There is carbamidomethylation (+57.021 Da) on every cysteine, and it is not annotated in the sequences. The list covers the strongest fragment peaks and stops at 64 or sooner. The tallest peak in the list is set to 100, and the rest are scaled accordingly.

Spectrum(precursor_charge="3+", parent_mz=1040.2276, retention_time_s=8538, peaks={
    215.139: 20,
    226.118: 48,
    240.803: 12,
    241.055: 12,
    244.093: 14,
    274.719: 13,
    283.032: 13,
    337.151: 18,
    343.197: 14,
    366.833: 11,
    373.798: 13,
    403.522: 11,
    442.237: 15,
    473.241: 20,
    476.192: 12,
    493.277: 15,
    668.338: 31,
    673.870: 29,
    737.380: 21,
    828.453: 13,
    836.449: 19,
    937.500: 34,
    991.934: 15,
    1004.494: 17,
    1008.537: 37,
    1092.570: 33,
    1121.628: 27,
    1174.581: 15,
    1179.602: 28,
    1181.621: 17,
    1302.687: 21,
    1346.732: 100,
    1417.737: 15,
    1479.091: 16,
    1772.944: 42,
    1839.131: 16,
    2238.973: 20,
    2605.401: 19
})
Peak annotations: b2 215.139, internal-PQ 226.118, internal-NE 244.093, b4 343.197, internal-PLFD 473.241, y12²⁺ 673.870, y6 737.380, y7 836.449, y8 937.500, y9 1008.537, y10 1121.628, y12 1346.732, b15 1417.737, b18 1772.944
Top candidate: TLGAAASTGSKPLFDIIEPQLATVNEYALK, fairly high
Mods: none; Error: +0.4 ppm; Matched intensity: 52%; Bonds covered: 9 of 29; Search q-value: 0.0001; Protein: Perilipin (plin3, A0A671XBN6); Neutral mass: 3117.661 Da

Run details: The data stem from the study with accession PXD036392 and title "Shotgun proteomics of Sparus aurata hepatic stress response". Sampled organism(s): Sparus aurata. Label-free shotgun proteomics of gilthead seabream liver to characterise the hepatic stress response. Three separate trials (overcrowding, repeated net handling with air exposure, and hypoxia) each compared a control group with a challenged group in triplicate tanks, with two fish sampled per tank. Sample details: material: liver; trial: overcrowding; time: 54 days. Protein cleavage by trypsin. Mass spectrometer used: Q Exactive.